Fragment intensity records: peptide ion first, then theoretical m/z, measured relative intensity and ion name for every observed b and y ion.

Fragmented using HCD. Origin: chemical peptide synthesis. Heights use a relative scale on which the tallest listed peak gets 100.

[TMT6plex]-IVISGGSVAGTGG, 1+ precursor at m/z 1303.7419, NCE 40
productMz:343.254 height:100 annotation:b1
productMz:442.323 height:77 annotation:b2
productMz:555.407 height:21 annotation:b3
productMz:642.439 height:8 annotation:b4
productMz:699.460 height:6 annotation:b5
productMz:756.482 height:11 annotation:b6
productMz:843.514 height:10 annotation:b7
productMz:942.582 height:1 annotation:b8

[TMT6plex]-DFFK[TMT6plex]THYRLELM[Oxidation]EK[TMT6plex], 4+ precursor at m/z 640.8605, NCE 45
productMz:253.163 height:2 annotation:y2++
productMz:345.197 height:100 annotation:b1
productMz:376.276 height:85 annotation:y1
productMz:412.238 height:4 annotation:b6+++
productMz:492.266 height:19 annotation:b2
productMz:498.800 height:24 annotation:b4++
productMz:504.286 height:2 annotation:y6++
productMz:505.318 height:23 annotation:y2
productMz:518.626 height:8 annotation:b8+++
productMz:549.323 height:25 annotation:b5++
productMz:556.320 height:4 annotation:b9+++
productMz:599.335 height:6 annotation:b10+++
productMz:617.853 height:11 annotation:b6++
productMz:639.334 height:7 annotation:b3
productMz:699.385 height:14 annotation:b7++
productMz:898.498 height:4 annotation:b10++
productMz:1093.079 height:4 annotation:b13++

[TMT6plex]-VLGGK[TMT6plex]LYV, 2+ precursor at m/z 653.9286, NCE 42
productMz:281.150 height:2 annotation:y2
productMz:329.239 height:100 annotation:b1
productMz:442.323 height:33 annotation:b2
productMz:457.315 height:26 annotation:b5++
productMz:499.344 height:13 annotation:b3
productMz:513.857 height:15 annotation:b6++
productMz:556.366 height:10 annotation:b4
productMz:595.389 height:7 annotation:b7++
productMz:751.492 height:4 annotation:y4
productMz:808.513 height:5 annotation:y5
productMz:865.534 height:17 annotation:y6
productMz:978.619 height:19 annotation:y7

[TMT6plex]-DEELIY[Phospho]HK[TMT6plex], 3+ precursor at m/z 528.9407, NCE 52
productMz:257.171 height:17 annotation:y2++
productMz:345.197 height:47 annotation:b1
productMz:376.276 height:67 annotation:y1
productMz:378.686 height:3 annotation:y3++
productMz:474.240 height:69 annotation:b2
productMz:513.335 height:18 annotation:y2
productMz:603.282 height:100 annotation:b3
productMz:716.366 height:19 annotation:b4
productMz:756.364 height:3 annotation:y3
productMz:829.450 height:1 annotation:b5

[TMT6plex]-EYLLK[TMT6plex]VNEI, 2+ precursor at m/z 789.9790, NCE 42
productMz:359.213 height:100 annotation:b1
productMz:522.276 height:94 annotation:b2
productMz:553.355 height:52 annotation:b5++
productMz:602.889 height:13 annotation:b6++
productMz:635.360 height:98 annotation:b3
productMz:659.910 height:20 annotation:b7++
productMz:724.432 height:7 annotation:b8++
productMz:748.444 height:55 annotation:b4
productMz:831.514 height:19 annotation:y5
productMz:944.598 height:11 annotation:y6
productMz:1057.682 height:4 annotation:y7
productMz:1220.745 height:6 annotation:y8

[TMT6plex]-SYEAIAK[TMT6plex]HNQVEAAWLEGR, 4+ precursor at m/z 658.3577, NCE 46
productMz:175.119 height:30 annotation:y1
productMz:232.140 height:47 annotation:y2
productMz:317.202 height:20 annotation:b1
productMz:361.183 height:14 annotation:y3
productMz:453.599 height:6 annotation:b8+++
productMz:474.267 height:20 annotation:y4
productMz:480.266 height:27 annotation:b2
productMz:491.614 height:20 annotation:b9+++
productMz:534.300 height:9 annotation:b10+++
productMz:609.308 height:76 annotation:b3
productMz:611.366 height:100 annotation:b7++
productMz:660.346 height:17 annotation:y5
productMz:679.895 height:12 annotation:b8++
productMz:680.345 height:84 annotation:b4
productMz:731.383 height:15 annotation:y6
productMz:736.917 height:6 annotation:b9++
productMz:793.429 height:25 annotation:b5
productMz:800.946 height:2 annotation:b10++
productMz:802.421 height:23 annotation:y7
productMz:864.466 height:14 annotation:b6
productMz:931.463 height:16 annotation:y8
productMz:1030.532 height:7 annotation:y9

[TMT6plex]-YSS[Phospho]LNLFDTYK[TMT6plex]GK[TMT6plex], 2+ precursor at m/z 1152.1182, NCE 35
productMz:376.276 height:30 annotation:y1
productMz:393.234 height:67 annotation:b1
productMz:433.297 height:35 annotation:y2
productMz:480.266 height:36 annotation:b2
productMz:658.884 height:13 annotation:y7++
productMz:790.555 height:37 annotation:y3
productMz:874.391 height:9 annotation:b5
productMz:953.618 height:18 annotation:y4
productMz:987.475 height:13 annotation:b6
productMz:1054.666 height:100 annotation:y5
productMz:1169.693 height:32 annotation:y6
productMz:1249.570 height:10 annotation:b8
productMz:1316.761 height:27 annotation:y7
productMz:1429.846 height:13 annotation:y8
productMz:1543.888 height:12 annotation:y9
productMz:1656.973 height:11 annotation:y10

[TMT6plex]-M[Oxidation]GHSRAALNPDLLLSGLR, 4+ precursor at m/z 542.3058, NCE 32
productMz:175.119 height:7 annotation:y1
productMz:273.174 height:2 annotation:y5++
productMz:288.203 height:1 annotation:y2
productMz:319.503 height:1 annotation:b7+++
productMz:345.224 height:12 annotation:y3
productMz:395.212 height:11 annotation:b9+++
productMz:427.563 height:1 annotation:b10+++
productMz:432.257 height:54 annotation:y4
productMz:465.905 height:26 annotation:b11+++
productMz:478.750 height:4 annotation:b7++
productMz:492.298 height:3 annotation:y9++
productMz:503.600 height:1 annotation:b12+++
productMz:535.292 height:13 annotation:b8++
productMz:545.341 height:70 annotation:y5
productMz:592.314 height:76 annotation:b9++
productMz:640.840 height:1 annotation:b10++
productMz:658.425 height:35 annotation:y6
productMz:698.354 height:100 annotation:b11++
productMz:754.896 height:50 annotation:b12++
productMz:771.509 height:17 annotation:y7
productMz:811.438 height:17 annotation:b13++
productMz:886.536 height:4 annotation:y8
productMz:983.588 height:1 annotation:y9

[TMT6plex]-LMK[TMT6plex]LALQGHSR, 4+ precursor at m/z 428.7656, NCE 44
productMz:175.119 height:14 annotation:y1
productMz:200.109 height:6 annotation:y3++
productMz:228.619 height:2 annotation:y4++
productMz:262.151 height:15 annotation:y2
productMz:343.254 height:18 annotation:b1
productMz:399.210 height:8 annotation:y3
productMz:416.280 height:100 annotation:b3++
productMz:456.231 height:23 annotation:y4
productMz:472.822 height:52 annotation:b4++
productMz:474.295 height:9 annotation:b2
productMz:508.341 height:32 annotation:b5++
productMz:564.883 height:2 annotation:b6++
productMz:584.290 height:9 annotation:y5
productMz:697.374 height:3 annotation:y6
productMz:768.411 height:1 annotation:y7
productMz:831.553 height:1 annotation:b3

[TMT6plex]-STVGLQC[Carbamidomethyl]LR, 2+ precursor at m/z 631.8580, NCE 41
productMz:175.119 height:68 annotation:y1
productMz:288.203 height:13 annotation:y2
productMz:317.202 height:24 annotation:b1
productMz:418.250 height:35 annotation:b2
productMz:448.234 height:8 annotation:y3
productMz:517.318 height:29 annotation:b3
productMz:574.340 height:100 annotation:b4
productMz:576.292 height:6 annotation:y4
productMz:687.424 height:51 annotation:b5
productMz:689.376 height:4 annotation:y5
productMz:746.398 height:22 annotation:y6
productMz:815.482 height:31 annotation:b6
productMz:845.466 height:14 annotation:y7
productMz:946.514 height:15 annotation:y8
productMz:975.513 height:7 annotation:b7

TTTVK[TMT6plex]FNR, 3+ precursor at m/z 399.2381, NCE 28
productMz:203.103 height:8 annotation:b2
productMz:289.162 height:1 annotation:y2
productMz:397.248 height:24 annotation:y4++
productMz:436.230 height:7 annotation:y3
productMz:446.782 height:24 annotation:y5++
productMz:497.306 height:100 annotation:y6++
productMz:547.830 height:18 annotation:y7++

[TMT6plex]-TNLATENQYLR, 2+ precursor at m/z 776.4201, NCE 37
productMz:175.119 height:100 annotation:y1
productMz:288.203 height:14 annotation:y2
productMz:331.218 height:44 annotation:b1
productMz:445.261 height:69 annotation:b2
productMz:451.266 height:13 annotation:y3
productMz:558.345 height:58 annotation:b3
productMz:579.325 height:10 annotation:y4
productMz:629.382 height:78 annotation:b4
productMz:693.368 height:49 annotation:y5
productMz:730.430 height:41 annotation:b5
productMz:822.410 height:11 annotation:y6
productMz:859.472 height:46 annotation:b6
productMz:923.458 height:22 annotation:y7
productMz:973.515 height:36 annotation:b7
productMz:994.495 height:40 annotation:y8
productMz:1101.574 height:26 annotation:b8
productMz:1107.579 height:18 annotation:y9
productMz:1221.622 height:33 annotation:y10
productMz:1264.637 height:8 annotation:b9

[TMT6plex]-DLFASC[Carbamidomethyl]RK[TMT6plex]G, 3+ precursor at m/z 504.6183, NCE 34
productMz:295.203 height:12 annotation:y3++
productMz:345.197 height:54 annotation:b1
productMz:375.218 height:10 annotation:y4++
productMz:418.734 height:7 annotation:y5++
productMz:433.297 height:62 annotation:y2
productMz:454.253 height:10 annotation:y6++
productMz:458.281 height:69 annotation:b2
productMz:527.787 height:15 annotation:y7++
productMz:540.279 height:22 annotation:b7++
productMz:584.329 height:100 annotation:y8++
productMz:605.350 height:78 annotation:b3
productMz:676.387 height:54 annotation:b4
productMz:763.419 height:22 annotation:b5
productMz:907.498 height:5 annotation:y6

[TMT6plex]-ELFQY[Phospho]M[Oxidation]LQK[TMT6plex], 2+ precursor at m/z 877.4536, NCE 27
productMz:359.213 height:87 annotation:b1
productMz:376.276 height:98 annotation:y1
productMz:472.297 height:100 annotation:b2
productMz:504.334 height:33 annotation:y2
productMz:617.418 height:14 annotation:y3
productMz:619.365 height:51 annotation:b3
productMz:698.351 height:7 annotation:y8++
productMz:747.424 height:26 annotation:b4
productMz:764.454 height:10 annotation:y4
productMz:990.453 height:17 annotation:b5
productMz:1007.483 height:17 annotation:y5
productMz:1135.542 height:18 annotation:y6
productMz:1250.573 height:9 annotation:b7
productMz:1282.610 height:29 annotation:y7
productMz:1378.632 height:23 annotation:b8
productMz:1395.694 height:20 annotation:y8